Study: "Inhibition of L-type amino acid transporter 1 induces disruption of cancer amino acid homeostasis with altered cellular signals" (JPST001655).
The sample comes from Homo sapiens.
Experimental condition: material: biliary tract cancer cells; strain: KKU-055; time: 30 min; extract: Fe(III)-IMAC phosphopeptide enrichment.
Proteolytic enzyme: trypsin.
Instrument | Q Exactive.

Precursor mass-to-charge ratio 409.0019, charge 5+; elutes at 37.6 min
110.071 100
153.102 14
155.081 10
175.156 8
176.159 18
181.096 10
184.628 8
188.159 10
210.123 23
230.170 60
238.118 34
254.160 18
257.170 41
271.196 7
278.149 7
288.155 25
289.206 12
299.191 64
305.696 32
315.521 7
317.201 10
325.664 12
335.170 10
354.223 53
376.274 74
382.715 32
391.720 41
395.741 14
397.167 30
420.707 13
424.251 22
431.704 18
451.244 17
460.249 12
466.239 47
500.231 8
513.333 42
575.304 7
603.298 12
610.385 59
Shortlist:
#1 (+229.16)-S(+79.97)PRPDHPGT(+79.97)PPHK(+229.16) 99%
PTMs: a TMT 6/10/11-plex tag on the N-terminus, phosphorylation on S1, phosphorylation on T9 and a TMT 6/10/11-plex tag on K13
Formula: C78[13C]8H137N23[15N]2O28P2
Monoisotopic mass: 2039.9749 Da
Precursor mass error: -0.9 ppm
Share of listed intensity explained: 67%
Protein match: Wee1-like protein kinase (WEE1, P30291)
Species: Homo sapiens
Neutral mass: 2039.973 Da
Peak annotations: immonium H (110.071); y1 (376.274); whole tag (230.170); y3 (610.385); y4^2 (354.223); int PRPD (466.239); y2 (513.333); y2^2 (257.170); y3^2 (305.696); b5-H3PO4^2 (382.715); b1 (397.167); y6-H3PO4^2 (424.251); b5^2 (431.704); int PR (254.160); b6-H3PO4^2 (451.244); y5-H3PO4^2 (395.741); b3^2 (325.664); int PRPDH (603.298); int PG (155.081); b6^2 (500.231)